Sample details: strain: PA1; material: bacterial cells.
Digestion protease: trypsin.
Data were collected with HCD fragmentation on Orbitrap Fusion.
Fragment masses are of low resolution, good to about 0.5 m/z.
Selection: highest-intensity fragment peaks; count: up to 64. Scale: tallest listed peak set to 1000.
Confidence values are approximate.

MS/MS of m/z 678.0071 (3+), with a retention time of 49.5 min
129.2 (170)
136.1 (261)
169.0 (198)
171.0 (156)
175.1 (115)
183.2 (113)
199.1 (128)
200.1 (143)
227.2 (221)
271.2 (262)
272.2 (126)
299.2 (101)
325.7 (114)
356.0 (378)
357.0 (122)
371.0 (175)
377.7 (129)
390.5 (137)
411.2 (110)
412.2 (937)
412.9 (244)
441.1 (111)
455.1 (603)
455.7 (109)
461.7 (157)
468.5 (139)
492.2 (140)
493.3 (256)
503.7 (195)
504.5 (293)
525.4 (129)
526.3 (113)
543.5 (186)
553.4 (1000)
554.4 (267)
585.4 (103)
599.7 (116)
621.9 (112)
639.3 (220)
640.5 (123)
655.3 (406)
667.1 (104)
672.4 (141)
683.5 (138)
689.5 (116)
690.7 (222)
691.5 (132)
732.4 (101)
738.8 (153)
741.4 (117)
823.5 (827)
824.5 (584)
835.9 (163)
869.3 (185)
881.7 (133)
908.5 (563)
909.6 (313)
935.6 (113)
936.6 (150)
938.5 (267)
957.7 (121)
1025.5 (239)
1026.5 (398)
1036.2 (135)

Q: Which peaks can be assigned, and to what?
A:
| m/z | ion |
|---|---|
| 553.4 | b5+ |
| 412.2 | y7++ |
| 823.5 | y7+ |
| 455.1 | b8++ |
| 908.5 | b8+ |
| 655.3 | y5+ |
| 909.6 | b8+ isotope |
| 504.5 | b9++ or y9-H2O++ |
| 554.4 | b5+ isotope |
| 938.5 | y8+ |
| 136.1 | imm(Y) |
| 1025.5 | y9+ |
| 227.2 | b2-NH3+ |
| 672.4 | prec-H2O+++ |
| 492.2 | y4+ |
| 390.5 | b7++ |
| 525.4 | a5+ |
| 689.5 | b13++ |
| 175.1 | y1+ |

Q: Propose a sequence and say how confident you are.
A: {"SRIPVPEEVSDPAYETSR": "confident, 99%"}

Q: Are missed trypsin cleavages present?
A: 1 skipped, after R2.

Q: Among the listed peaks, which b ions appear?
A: b5, b7, b8 and b13.